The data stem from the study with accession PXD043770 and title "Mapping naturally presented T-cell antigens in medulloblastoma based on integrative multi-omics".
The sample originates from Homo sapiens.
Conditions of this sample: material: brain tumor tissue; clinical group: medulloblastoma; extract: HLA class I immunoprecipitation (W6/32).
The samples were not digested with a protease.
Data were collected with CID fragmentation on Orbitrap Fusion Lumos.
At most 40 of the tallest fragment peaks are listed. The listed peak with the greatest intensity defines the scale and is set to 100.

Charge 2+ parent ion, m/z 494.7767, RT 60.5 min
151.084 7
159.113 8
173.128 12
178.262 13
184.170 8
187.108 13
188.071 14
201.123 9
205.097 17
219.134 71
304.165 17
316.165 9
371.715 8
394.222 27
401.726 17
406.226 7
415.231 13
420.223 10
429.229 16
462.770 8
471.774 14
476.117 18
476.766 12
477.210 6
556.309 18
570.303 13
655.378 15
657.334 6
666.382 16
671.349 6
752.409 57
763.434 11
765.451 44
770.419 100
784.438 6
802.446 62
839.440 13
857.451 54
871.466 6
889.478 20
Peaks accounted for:
802.446,y7
857.451,b8
556.309,y5
401.726,y7^2
429.229,b8^2
570.303,b5
187.108,b2
415.231,b4-H2O
839.440,b8-H2O
420.223,b8-H2O^2
159.113,a2
784.438,y7-H2O
657.334,b6
Putative peptide: SVVFHSTVI (confidence 80%); alternatively SVFVHSTVI (confidence 5%); alternatively none of these (confidence 15%)
The order of two neighbouring residues is in doubt.